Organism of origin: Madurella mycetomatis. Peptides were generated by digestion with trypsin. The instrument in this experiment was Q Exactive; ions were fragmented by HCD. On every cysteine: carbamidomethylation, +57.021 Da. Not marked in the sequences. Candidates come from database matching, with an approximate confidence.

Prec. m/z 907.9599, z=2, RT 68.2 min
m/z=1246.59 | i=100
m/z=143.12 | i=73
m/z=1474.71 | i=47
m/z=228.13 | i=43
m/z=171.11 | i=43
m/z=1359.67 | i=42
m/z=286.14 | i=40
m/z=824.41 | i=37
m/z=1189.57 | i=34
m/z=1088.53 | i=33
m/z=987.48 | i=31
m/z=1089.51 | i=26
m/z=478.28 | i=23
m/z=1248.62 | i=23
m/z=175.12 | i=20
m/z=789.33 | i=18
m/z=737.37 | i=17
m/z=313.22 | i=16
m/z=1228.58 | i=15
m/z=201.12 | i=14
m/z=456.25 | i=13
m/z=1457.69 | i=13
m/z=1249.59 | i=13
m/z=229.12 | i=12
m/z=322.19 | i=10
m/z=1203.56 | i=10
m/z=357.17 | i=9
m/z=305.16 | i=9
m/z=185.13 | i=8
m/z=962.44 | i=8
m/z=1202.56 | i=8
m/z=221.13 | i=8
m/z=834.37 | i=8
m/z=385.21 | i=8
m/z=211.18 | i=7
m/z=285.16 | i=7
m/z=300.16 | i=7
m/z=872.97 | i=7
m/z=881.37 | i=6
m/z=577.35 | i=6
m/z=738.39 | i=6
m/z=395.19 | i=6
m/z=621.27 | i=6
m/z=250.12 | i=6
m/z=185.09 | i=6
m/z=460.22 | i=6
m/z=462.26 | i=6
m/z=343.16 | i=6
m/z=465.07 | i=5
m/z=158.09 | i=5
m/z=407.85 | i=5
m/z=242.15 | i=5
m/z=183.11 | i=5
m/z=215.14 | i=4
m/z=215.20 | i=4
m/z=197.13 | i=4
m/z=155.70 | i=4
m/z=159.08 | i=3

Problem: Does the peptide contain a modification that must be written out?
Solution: Modifications to report: none.

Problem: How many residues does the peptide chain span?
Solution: Length: 17 residues.

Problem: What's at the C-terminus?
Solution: It is arginine (R).

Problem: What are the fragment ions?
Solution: y11+ (1246.59), a2+ (143.12), y13+ (1474.71), b3+ (228.13), b2+ (171.11), y12+ (1359.67), int. GID (286.14), y7+ (824.41), y10+ (1189.57), y9+ (1088.53), y8+ (987.48), y4+ (478.28), y1+ (175.12), y6+ (737.37), y11-H2O+ (1228.58), int. ID-CO (201.12), b5+ (456.25), y13-NH3+ (1457.69), int. ID (229.12), y2+ (322.19), y2-NH3+ (305.16), int. VGID (385.21), y5+ (577.35), y1-NH3+ (158.09), int. GT (159.08)

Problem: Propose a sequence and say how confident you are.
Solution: AVGIDLGTTYSCVGVFR
Probability correct: 0.99

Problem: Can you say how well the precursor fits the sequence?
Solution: Calculated m/z: 907.9589; error: +1.1 ppm.

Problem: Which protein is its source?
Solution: Heat shock 70 kDa protein (MMYC01_202034, A0A175WDC7), residues 4 to 20.

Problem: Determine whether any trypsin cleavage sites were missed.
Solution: No site was missed.

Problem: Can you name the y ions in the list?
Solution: y1, y2, y4, y5, y6, y7, y8, y9, y10, y11, y12 and y13.